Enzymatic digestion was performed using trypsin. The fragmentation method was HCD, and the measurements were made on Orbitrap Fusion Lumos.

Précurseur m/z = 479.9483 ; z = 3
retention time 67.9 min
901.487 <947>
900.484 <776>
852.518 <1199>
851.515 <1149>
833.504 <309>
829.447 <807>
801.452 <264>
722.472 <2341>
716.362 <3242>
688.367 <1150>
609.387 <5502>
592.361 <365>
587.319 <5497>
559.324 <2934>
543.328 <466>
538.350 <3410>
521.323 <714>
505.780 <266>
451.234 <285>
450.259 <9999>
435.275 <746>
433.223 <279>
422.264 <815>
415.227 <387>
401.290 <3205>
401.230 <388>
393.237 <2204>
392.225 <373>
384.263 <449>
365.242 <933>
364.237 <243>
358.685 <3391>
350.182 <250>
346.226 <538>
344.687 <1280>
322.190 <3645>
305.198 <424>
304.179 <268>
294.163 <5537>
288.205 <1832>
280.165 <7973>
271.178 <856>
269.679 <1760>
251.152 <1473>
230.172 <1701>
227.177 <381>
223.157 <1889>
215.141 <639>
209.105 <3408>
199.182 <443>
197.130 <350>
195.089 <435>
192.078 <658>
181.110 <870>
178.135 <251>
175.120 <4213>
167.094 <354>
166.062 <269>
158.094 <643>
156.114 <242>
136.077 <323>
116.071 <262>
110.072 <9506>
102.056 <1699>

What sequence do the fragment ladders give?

Neutral precursor mass: 1436.823 Da, from m/z 479.9483 at charge 3+.

Starting from water plus a proton (19.018), the y series reads from the C-terminus:
y1 175.120: +156.102 = R
y2 288.205: +113.085 = L/I
y3 401.290: +113.085 = L/I
y4 538.350: +137.060 = H
y5 609.387: +71.037 = A
y6 722.472: +113.085 = L/I
y7 851.515: +129.043 = E
Beyond the last y ion, up to the whole peptide (MH+): 586.32 = a gap (residues unknown)

b series, N-terminal end first, starting from the mass of a proton (1.007):
b1 393.237: +392.230 = Y with the terminal +229.16
b2 450.259: +57.022 = G
b3 587.319: +137.060 = H
b4 716.362: +129.043 = E
b5 829.447: +113.085 = L/I
b6 900.484: +71.037 = A

[TMT6plex]-YGHEIAHILR matches; calculated mass 1436.809 Da. Caveat: nothing in these steps tells L from I.

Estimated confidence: near certain
Marked peaks:
ion	m/z
b2	450.259
imm. H	110.072
b3²⁺	294.163
y5	609.387
b3	587.319
y1	175.120
IAH internal	322.190
y4	538.350
AH internal	209.105
b4²⁺	358.685
b4	716.362
y3	401.290
a3	559.324
y6	722.472
b1	393.237
HI-CO internal	223.157
y2	288.205
y4²⁺	269.679
intact tag	230.172
imm. E	102.056
HI internal	251.152
y7 iso1	852.518
a4	688.367
y7	851.515
a1	365.242
AH-CO internal	181.110
y2-NH3	271.178
a2	422.264
b5	829.447
b6	900.484
IAHI internal	435.275
y4-NH3	521.323
y1-NH3	158.094
y3-NH3	384.263
IL-CO internal	199.182
GH internal	195.089
y5²⁺	305.198
b5²⁺	415.227
IL internal	227.177
y5-NH3	592.361
GH-CO internal	167.094
imm. Y	136.077
y7-H2O	833.504
HEIA internal	451.234
a5	801.452
HIL internal	364.237